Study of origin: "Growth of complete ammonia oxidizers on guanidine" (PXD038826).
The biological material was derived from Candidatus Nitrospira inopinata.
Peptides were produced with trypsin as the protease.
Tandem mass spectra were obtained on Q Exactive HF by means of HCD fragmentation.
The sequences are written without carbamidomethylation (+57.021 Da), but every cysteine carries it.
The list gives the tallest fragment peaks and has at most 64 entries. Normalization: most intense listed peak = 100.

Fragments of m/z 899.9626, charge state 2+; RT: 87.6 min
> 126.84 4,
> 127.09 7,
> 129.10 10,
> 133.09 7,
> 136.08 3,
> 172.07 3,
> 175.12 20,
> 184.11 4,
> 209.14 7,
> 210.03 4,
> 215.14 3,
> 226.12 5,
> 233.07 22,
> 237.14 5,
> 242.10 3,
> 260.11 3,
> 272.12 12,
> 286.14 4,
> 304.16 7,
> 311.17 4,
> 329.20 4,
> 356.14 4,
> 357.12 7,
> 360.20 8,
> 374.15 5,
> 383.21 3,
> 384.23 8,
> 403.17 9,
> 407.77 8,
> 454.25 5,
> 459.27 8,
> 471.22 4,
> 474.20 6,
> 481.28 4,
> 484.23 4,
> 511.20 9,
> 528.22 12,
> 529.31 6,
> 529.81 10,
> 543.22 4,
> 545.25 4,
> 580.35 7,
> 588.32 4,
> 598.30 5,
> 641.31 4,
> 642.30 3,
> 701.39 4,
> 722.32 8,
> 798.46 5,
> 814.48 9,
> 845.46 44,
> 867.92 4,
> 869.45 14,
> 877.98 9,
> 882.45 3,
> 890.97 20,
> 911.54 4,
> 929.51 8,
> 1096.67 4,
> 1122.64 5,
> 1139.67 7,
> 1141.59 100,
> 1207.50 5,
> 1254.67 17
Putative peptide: QMNK(carb)LPDDIIEVGQR
Posterior probability: 90%
Error: +3.5 ppm; Explained intensity: 39%; Source protein: LysM domain-containing protein (NITINOP_2059, A0A0S4KRR2); Organism: Candidatus Nitrospira; Order not fixed by the main ion series: Q1-M2, P6-D7, G13-Q14
Labelled peaks: y10 1141.59; y1 175.12; y11 1254.67; b4-NH3 528.22; y7 814.48; y8 929.51; y4 459.27; y3 360.20; b3-NH3 357.12; b3 374.15; y5 588.32; b5-NH3 641.31; y6 701.39; b3-H2O 356.14; b4 545.25; b2 260.11; b2-H2O 242.10